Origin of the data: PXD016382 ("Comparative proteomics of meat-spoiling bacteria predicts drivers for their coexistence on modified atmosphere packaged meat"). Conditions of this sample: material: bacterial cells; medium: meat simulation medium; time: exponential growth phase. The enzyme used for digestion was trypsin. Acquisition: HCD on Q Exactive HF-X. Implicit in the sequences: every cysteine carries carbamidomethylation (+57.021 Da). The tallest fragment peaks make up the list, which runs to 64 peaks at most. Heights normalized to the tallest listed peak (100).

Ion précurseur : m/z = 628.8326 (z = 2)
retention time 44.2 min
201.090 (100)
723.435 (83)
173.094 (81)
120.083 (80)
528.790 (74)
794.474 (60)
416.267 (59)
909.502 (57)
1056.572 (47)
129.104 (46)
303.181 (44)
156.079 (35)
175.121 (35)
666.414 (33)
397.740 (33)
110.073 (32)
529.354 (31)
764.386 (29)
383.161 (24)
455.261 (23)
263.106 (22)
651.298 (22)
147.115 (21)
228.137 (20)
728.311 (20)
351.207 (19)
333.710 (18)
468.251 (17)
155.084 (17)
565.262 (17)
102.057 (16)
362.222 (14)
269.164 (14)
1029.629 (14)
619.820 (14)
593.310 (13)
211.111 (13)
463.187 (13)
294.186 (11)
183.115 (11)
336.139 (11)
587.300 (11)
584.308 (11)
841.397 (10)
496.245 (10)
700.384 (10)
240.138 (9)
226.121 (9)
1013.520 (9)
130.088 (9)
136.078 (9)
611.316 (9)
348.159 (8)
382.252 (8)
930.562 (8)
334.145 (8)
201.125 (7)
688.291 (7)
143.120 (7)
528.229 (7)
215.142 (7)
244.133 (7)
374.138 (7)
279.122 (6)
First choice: AEFDAGHILGAR
ID confidence: 99%
Modifications: none | Intensity explained: 66% | Cleavages seen: 10 of 11 | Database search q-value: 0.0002 | Protein: Rhodanese-like domain-containing protein (RAK27_06245, A0AAW9JP61) | Location: 59-70 | Neutral mass: 1255.651 Da | Residues whose order the peaks leave open: G10-A11
Explained peaks: {"175.121": "y(1)", "303.181": "y(3)", "416.267": "y(4)", "529.354": "y(5)", "666.414": "y(6)", "333.710": "y(6)^2", "723.435": "y(7)", "362.222": "y(7)^2", "794.474": "y(8)", "397.740": "y(8)^2", "909.502": "y(9)", "1056.572": "y(10)", "528.790": "y(10)^2", "593.310": "y(11)^2", "201.090": "b(2)", "348.159": "b(3)", "463.187": "b(4)", "728.311": "b(7)", "841.397": "b(8)", "584.308": "y(11)-H2O^2", "173.094": "a(2)", "619.820": "precursor-H2O^2", "263.106": "int(FD)", "334.145": "int(FDA)", "102.057": "imm. E", "110.073": "imm. H", "120.083": "imm. F"}